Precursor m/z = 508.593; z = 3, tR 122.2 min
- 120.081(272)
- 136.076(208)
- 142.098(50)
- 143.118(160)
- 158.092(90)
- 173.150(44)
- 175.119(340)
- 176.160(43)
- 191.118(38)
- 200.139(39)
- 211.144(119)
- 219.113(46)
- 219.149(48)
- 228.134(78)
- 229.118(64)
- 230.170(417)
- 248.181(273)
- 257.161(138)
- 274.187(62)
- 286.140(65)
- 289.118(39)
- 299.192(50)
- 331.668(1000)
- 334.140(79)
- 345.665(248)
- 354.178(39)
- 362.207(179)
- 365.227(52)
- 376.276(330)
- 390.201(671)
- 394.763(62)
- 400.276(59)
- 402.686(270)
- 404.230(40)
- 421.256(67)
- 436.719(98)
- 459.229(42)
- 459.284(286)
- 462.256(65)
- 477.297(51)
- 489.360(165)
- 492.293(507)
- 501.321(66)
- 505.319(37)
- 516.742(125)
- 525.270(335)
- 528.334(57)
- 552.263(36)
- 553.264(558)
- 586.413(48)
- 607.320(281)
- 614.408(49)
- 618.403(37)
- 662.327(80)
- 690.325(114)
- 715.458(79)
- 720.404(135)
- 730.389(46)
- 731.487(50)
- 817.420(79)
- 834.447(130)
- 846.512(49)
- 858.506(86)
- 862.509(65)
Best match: [TMT6plex]-C[Carbamidomethyl]YHNLDAFVR
Estimated probability: 99%
PTMs: a TMT 6/10/11-plex tag on the N-terminus and carbamidomethylation on C1 | Molecular formula: C65[13C]4H103N18[15N]O18S | Bonds covered: 9 of 9 | Protein match: CCR4-NOT transcription complex subunit 1 (CNOT1, A5YKK6) | Protein's organism: Homo sapiens | Neutral mass: 1522.757 Da | Residues whose order the peaks leave open: none
Fragment annotation: y1 175.119; y2 274.187; y3 421.256; y4 492.293; y5 607.320; y6 720.404; y7 834.447; b1 390.201; b2 553.264; b3 690.325; b3^2 345.665; b4^2 402.686; b5^2 459.229; b6^2 516.742; b7^2 552.263; y1-17 158.092; y2-17 257.161; y3-17 404.230; y7-17 817.420; a1 362.207; a2 525.270; a3 662.327; internal AF-28 191.118; internal NL-28 200.139; internal AF 219.113; internal NL 228.134; internal LD 229.118; internal DAF 334.140; imm(F) 120.081; imm(Y) 136.076; tag ion 230.170

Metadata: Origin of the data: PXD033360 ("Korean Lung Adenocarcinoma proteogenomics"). The sample was obtained from Homo sapiens. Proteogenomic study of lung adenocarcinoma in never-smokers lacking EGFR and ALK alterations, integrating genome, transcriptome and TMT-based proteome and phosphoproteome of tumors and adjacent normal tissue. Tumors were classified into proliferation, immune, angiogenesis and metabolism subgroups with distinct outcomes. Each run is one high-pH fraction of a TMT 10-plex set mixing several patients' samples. Sample details: material: lung tissue; clinical group: never-smoker lung adenocarcinoma without EGFR or ALK alteration; extract: tryptic peptides, high-pH reversed-phase fraction, global proteome; fraction: 19. Digestion: trypsin. The measurements used Q Exactive as the mass spectrometer and HCD for fragmentation.